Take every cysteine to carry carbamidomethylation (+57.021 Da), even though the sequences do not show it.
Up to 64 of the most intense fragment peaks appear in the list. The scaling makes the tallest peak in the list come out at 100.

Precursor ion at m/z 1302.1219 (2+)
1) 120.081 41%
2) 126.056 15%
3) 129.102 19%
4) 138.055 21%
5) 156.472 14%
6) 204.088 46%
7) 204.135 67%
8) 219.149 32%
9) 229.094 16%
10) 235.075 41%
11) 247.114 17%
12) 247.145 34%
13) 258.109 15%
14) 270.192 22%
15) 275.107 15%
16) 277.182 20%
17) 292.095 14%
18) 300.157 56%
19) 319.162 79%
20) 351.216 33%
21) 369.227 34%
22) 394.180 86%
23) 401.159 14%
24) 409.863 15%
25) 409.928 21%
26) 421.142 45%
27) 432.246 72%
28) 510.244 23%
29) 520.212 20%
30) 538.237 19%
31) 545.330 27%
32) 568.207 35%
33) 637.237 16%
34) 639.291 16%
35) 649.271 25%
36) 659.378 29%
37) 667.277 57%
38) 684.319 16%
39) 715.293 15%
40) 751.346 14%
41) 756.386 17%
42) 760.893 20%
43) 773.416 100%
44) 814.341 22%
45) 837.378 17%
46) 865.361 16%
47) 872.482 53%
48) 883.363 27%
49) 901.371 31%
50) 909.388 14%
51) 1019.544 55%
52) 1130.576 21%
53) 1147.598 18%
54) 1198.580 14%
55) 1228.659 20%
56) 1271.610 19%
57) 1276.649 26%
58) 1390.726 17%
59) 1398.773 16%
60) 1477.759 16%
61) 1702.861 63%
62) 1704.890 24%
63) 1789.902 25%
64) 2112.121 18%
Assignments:
ion	m/z
y7	773.42
b3	394.18
y3	319.16
y4	432.25
y2	204.14
y15	1702.86
b6	667.28
y9	1019.54
y8	872.48
int. M[Oxidation]SGE	421.14
imm(F)	120.08
int. M[Oxidation]S	235.08
b2	247.15
a2	219.15
b8	901.37
y6	659.38
b8-H2O	883.36
y5	545.33
y11	1276.65
b6-H2O	649.27
y16	1789.90
b7	814.34
y10-NH3	1130.58
b5-H2O	520.21
y1-H2O	129.10
b5	538.24
y10	1147.60
b8-CH4SO	837.38
y7-NH3	756.39
int. PESLEQ	684.32
int. NN	229.09
int. EQ	258.11
int. M[Oxidation]SG	292.10
Possible identities: {"FVM[Oxidation]SGEFSPESLEQFVNNLLN[Deamidated]GK": "99%"}
Modifications: oxidation on M3 and deamidation on N21 | Molecular formula: C116H175N27O39S | Calculated monoisotopic mass: 2602.2261 Da | Bonds covered: 16 of 22 | Source protein: Protein disulfide-isomerase (DPMN_114495, A0A9D4QRL5) | Protein positions: 324-346 | Observed mass: 2602.229 Da

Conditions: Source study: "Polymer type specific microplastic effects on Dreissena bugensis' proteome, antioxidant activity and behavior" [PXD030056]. Taxonomy: Dreissena rostriformis bugensis. Sample conditions: material: digestive gland. Cleavage enzyme: trypsin. Spectrometer: Q Exactive HF-X.